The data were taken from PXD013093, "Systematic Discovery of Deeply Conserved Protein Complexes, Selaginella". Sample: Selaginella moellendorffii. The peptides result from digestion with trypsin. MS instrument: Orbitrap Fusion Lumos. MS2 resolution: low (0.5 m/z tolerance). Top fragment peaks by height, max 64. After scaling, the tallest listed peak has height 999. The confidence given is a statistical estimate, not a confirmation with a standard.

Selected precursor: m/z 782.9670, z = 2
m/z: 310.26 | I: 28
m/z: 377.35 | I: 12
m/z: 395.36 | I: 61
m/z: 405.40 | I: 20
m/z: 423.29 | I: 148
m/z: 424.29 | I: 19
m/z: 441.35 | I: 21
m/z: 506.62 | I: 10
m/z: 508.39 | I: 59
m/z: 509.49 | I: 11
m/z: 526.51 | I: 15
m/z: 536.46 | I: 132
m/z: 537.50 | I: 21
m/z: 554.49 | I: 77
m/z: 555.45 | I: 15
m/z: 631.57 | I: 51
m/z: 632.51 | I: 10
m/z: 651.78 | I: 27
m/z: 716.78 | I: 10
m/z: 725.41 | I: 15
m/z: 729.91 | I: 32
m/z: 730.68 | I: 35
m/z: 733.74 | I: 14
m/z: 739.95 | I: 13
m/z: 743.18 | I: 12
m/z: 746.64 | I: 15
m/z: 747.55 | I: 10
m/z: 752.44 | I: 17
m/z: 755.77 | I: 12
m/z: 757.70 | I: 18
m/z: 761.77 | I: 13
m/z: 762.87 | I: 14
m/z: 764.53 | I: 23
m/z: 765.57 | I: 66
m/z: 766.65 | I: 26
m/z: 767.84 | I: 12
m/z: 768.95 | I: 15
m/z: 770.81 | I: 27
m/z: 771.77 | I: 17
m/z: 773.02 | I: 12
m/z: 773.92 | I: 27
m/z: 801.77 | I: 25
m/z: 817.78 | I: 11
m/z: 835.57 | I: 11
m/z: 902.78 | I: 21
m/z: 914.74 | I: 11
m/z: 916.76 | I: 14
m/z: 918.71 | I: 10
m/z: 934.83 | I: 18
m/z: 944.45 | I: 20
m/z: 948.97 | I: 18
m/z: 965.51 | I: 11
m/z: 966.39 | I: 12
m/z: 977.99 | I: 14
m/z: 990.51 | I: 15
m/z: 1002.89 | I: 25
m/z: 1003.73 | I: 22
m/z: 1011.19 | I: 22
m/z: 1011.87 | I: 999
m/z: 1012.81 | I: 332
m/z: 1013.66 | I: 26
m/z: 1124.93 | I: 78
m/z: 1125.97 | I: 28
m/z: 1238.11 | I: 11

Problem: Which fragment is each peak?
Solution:
mz,ion
310.26,b3-H2O
423.29,b4-H2O
424.29,b4-H2O 13C
441.35,b4
536.46,b5-H2O
537.50,b5-H2O 13C
554.49,b5
555.45,b5 13C
631.57,y6
632.51,y6 13C
651.78,b6
730.68,y7
764.53,b7
801.77,y8
1011.87,y10
1012.81,y10 13C
1124.93,y11
1125.97,y11 13C

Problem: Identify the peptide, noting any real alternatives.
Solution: EPTLIPLAVGLLNSK [0.99]

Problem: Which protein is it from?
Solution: Peptidase M1 leukotriene A4 hydrolase/aminopeptidase C-terminal domain-containing protein (SELMODRAFT_439355, D8R3U3), residues 799 to 813 (other genes whose proteins hold it: 4).

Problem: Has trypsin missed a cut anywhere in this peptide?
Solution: No.